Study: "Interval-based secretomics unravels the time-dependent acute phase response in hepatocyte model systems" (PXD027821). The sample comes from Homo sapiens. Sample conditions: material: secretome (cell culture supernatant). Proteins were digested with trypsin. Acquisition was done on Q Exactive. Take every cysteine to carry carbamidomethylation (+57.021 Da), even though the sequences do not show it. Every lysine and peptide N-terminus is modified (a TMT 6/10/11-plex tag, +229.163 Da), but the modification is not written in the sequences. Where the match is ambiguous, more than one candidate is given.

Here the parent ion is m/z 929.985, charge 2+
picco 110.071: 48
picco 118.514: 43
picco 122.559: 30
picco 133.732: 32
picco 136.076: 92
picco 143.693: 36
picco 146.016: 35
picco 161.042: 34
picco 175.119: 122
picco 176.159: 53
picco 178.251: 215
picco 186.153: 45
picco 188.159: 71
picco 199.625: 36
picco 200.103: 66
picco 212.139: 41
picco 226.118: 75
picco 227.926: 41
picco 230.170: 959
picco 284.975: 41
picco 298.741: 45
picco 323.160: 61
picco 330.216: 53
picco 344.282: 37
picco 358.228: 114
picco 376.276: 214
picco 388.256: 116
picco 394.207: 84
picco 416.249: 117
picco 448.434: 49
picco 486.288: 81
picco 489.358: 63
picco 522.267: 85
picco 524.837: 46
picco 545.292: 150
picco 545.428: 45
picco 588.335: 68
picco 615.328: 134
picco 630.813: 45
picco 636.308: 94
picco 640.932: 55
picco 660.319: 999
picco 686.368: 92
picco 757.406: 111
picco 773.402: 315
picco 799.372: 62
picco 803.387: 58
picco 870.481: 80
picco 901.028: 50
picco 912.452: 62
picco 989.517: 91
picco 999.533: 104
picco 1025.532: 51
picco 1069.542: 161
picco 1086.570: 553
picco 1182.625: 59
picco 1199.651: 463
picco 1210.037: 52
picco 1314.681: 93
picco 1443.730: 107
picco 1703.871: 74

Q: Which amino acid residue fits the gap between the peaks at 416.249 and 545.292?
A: They sit 129.043 apart, and that matches glutamate (E) (residue mass 129.043).

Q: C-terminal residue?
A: Residue: arginine (R).

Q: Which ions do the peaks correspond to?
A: 175.119 is y1, 989.517 is y8, 1086.570 is y9, 1199.651 is y10, 1314.681 is y11, 1443.730 is y12, 416.249 is b1, 545.292 is b2, 660.319 is b3, 773.402 is b4, 1069.542 is y9-NH3, 1182.625 is y10-NH3, 388.256 is a1, 200.103 is internal-QA, 226.118 is internal-PQ, 394.207 is internal-PPQA, 522.267 is internal-PPQAQ, 636.308 is internal-PPQAQN, 136.076 is Imm-Y, 230.170 is cleaved tag

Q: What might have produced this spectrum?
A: {"WEDLPPQAQNYIR": "99%"}

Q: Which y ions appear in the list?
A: y1, y8, y9, y10, y11 and y12.

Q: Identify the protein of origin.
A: Adenylosuccinate synthetase isozyme 1 (ADSS1, Q8N142), residues 419 to 431.

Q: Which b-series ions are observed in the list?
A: b1, b2, b3 and b4.

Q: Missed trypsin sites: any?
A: Missed cleavages: none.